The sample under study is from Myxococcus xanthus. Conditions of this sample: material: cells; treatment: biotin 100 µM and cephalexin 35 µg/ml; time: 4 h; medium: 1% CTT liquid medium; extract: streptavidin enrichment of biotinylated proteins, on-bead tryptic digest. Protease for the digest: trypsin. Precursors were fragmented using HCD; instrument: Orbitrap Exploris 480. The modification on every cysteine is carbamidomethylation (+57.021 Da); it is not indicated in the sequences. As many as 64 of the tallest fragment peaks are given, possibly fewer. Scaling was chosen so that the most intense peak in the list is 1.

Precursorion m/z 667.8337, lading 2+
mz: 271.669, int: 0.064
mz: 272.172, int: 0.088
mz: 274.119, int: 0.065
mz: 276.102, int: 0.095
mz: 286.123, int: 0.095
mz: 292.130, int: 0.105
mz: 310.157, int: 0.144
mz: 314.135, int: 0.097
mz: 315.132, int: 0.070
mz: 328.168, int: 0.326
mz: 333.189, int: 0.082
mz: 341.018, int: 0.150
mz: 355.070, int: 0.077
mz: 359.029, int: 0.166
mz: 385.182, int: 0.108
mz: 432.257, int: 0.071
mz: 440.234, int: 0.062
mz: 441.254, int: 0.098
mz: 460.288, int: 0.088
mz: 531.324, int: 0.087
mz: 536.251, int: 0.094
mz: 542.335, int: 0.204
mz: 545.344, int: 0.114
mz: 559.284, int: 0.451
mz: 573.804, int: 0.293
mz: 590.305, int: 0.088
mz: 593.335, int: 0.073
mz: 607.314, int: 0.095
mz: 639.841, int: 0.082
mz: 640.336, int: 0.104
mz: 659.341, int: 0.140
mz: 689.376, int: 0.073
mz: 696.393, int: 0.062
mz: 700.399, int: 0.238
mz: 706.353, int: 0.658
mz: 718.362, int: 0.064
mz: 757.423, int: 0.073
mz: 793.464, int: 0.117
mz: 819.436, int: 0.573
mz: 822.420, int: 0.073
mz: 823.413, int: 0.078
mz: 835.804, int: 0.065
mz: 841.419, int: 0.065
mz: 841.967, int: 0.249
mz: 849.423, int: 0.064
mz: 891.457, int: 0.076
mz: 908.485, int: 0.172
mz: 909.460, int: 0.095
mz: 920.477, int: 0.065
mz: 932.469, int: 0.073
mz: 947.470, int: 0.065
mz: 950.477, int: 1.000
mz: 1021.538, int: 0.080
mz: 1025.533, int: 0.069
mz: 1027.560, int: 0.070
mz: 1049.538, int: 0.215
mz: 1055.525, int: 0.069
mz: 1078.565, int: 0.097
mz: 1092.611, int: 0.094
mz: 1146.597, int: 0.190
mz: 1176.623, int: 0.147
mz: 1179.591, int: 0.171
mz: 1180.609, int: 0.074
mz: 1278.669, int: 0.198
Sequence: GMPVMIFPEGTR
Confidence: almost certain, 99%
Modified residues: none; Molecular formula: C59H95N15O16S2; Order not shown by the fragments: G1-M2, P8-E9, G10-R12
Peak labels:
- y3 +GTR, 333.189
- y5 +PE, 559.284
- y6 +F, 706.353
- y7 +I, 819.436
- y8 +M, 950.477
- y9 +V, 1049.538
- y10 +P, 1146.597
- y10++, 573.804
- b3 +GMP, 286.123
- y8-H2O, 932.469
- internal-MPV, 328.168
- internal-PVMI, 441.254